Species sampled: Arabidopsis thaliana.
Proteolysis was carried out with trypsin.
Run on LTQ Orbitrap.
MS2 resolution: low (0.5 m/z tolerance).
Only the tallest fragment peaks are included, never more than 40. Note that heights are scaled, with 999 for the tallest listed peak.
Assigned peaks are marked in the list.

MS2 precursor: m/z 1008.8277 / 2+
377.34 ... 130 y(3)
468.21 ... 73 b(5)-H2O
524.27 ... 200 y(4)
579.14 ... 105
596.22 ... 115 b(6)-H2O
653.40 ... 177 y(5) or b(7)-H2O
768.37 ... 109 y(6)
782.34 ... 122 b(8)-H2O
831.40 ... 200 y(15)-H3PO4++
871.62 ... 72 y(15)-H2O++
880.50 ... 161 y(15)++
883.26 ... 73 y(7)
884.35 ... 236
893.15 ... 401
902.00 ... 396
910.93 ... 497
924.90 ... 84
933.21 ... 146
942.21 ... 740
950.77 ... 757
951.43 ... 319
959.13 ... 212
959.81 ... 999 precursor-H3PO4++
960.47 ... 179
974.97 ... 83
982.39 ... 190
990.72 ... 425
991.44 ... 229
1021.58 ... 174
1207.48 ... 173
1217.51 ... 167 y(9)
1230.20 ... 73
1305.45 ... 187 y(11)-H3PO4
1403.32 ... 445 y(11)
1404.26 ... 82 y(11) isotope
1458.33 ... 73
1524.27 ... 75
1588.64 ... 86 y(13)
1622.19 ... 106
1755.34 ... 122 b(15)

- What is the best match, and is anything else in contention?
  EQGNGQGES(+79.97)S(+79.97)DDEFDSR
Confidence: 0.99
Alternatives: none